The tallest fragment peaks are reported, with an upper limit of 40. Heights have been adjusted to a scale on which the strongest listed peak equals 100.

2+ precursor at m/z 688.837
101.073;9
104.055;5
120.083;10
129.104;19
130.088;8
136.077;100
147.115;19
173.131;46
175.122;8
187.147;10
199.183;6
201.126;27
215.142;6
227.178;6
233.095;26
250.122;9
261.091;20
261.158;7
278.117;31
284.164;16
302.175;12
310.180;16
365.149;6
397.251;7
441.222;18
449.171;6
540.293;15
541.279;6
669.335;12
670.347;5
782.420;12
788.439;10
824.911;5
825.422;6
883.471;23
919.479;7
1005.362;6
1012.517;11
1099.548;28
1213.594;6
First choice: YNSETLEVMYK (confidence 0.90)
Modifications: none
Chemical formula: C61H93N13O21S
Share of listed intensity explained: 62%
Precursor neutral mass: 1375.659 Da
Interpreted peaks: imm. M 104.055, y1-H2O 129.104, y1-NH3 130.088, imm. Y 136.077, y1 147.115, internal TL-CO 187.147, internal TL 215.142, a2 250.122, b2-NH3 261.091, b2 278.117, y2 310.180, b3 365.149, y3 441.222, y4 540.293, y5 669.335, y6 782.420, y7 883.471, y8 1012.517, y9 1099.548, y10 1213.594

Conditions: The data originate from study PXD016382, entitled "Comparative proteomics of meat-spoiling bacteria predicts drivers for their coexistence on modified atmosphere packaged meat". Experimental condition: material: bacterial cells; medium: meat simulation medium; time: exponential growth phase. enzyme=trypsin. Data were collected with HCD fragmentation on Q Exactive HF-X.